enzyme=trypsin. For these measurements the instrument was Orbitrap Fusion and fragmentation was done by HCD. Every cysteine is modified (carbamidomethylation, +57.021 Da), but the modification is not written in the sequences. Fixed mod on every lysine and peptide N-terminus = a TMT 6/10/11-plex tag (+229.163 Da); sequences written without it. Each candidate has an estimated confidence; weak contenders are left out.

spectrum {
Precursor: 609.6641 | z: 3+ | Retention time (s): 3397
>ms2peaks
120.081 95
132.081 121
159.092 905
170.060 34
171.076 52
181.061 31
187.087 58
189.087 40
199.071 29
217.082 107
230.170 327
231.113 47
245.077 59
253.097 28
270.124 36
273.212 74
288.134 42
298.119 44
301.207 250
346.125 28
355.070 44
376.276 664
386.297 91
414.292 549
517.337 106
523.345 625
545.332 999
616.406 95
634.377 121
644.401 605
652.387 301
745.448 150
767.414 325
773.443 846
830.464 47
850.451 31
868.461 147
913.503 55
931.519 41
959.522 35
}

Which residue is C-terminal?
It is lysine (K).

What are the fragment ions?
376.276  y1
523.345  y2
652.387  y3
767.414  y4
868.461  y5
301.207  b1
414.292  b2
545.332  b3
644.401  b4
773.443  b5
959.522  b6
634.377  y3-H2O
850.451  y5-H2O
273.212  a1
386.297  a2
517.337  a3
616.406  a4
745.448  a5
189.087  internal-TD-CO
199.071  internal-TD-H2O
217.082  internal-TD
245.077  internal-DE
270.124  internal-WT-H2O
288.134  internal-WT
346.125  internal-TDE
120.081  F immonium
159.092  W immonium
230.170  intact tag

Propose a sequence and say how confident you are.
#1 ALMVEWTDEFK, probability 99%